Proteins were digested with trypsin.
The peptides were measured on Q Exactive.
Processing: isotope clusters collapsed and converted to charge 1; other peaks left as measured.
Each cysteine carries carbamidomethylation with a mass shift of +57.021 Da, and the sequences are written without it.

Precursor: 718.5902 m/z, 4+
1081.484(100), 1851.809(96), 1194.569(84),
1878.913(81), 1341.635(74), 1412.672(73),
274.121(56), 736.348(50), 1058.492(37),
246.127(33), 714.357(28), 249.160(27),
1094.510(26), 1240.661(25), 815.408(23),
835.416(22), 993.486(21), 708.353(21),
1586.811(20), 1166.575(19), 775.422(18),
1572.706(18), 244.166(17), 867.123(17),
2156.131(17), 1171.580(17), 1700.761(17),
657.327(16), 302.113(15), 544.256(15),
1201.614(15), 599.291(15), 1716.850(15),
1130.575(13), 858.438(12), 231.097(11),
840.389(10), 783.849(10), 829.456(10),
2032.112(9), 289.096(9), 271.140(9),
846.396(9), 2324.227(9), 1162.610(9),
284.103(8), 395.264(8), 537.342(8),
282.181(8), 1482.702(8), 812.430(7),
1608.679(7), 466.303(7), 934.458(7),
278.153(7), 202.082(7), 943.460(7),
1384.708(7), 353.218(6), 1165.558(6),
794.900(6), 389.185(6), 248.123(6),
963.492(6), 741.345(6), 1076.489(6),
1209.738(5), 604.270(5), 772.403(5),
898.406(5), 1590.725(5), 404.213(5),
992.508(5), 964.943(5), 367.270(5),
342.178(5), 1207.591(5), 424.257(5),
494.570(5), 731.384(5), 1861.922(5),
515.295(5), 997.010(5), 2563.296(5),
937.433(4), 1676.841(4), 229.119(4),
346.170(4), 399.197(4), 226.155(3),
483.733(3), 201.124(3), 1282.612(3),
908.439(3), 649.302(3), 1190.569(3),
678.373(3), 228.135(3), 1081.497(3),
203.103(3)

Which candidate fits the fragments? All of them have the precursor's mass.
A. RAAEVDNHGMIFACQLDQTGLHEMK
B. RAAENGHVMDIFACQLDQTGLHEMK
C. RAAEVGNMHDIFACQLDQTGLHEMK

(B)
The b and y ions that match come to 15 for A, 18 for B and 16 for C.

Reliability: secure, 99%
Labelled peaks:
- 278.153: y2 +MK
- 544.256: y4 +HE
- 714.357: y6 +GL
- 815.408: y7 +T
- 943.460: y8 +Q
- 1058.492: y9 +D
- 1171.580: y10 +L
- 599.291: b6
- 736.348: b7 +H
- 835.416: b8 +V
- 483.733: b9++ +M
- 1081.484: b10 +D
- 1194.569: b11 +I
- 1341.635: b12 +F
- 1412.672: b13 +A
- 1572.706: b14 +C
- 1700.761: b15 +Q
- 964.943: b17++ +LD
- 389.185: y3-H2O
- 1282.612: y11-NH3
- 708.353: a7
- 1166.575: a11
- 201.124: internal DI-CO
- 229.119: internal DI
- 289.096: internal CQ